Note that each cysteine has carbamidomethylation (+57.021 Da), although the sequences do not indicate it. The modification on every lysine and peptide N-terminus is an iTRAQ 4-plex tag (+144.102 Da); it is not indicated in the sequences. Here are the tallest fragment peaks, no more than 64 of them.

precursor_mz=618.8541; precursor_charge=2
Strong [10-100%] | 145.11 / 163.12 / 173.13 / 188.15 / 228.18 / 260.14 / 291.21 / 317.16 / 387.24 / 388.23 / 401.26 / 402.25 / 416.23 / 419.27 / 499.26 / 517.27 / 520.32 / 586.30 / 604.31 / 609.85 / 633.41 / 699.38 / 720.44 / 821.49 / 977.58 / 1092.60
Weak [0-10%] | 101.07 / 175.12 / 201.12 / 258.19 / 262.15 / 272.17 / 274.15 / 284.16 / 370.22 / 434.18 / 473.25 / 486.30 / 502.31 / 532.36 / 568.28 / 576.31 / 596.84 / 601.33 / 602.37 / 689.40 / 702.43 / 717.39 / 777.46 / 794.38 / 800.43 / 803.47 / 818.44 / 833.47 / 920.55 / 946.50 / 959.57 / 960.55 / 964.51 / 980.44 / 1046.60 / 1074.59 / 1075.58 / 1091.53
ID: SSGLDITQK 0.98
Theoretical neutral mass: 1235.6965 Da
Bond coverage: 4 of 8
Protein: Thioredoxin reductase 3 (Txnrd3, Q99MD6)
Protein's organism: Mus musculus
Neutral mass: 1235.694 Da
Assigned peaks:
101.07	imm. Q
145.11	cleaved tag
291.21	y1
401.26	y2-H2O
402.25	y2-NH3
419.27	y2
502.31	y3-H2O
520.32	y3
586.30	b5-H2O
604.31	b5
609.85	precursor-H2O 2+
633.41	y4
689.40	a6
699.38	b6-H2O
717.39	b6
800.43	b7-H2O
818.44	b7
946.50	b8

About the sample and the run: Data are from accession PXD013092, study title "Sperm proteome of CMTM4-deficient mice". The sample comes from Mus musculus. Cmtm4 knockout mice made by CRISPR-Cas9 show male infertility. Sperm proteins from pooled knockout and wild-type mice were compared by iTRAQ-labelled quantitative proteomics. Experimental condition: material: sperm; itraq mix: Cmtm4 knockout and wild type. Enzyme: trypsin. Source instrument: Q Exactive.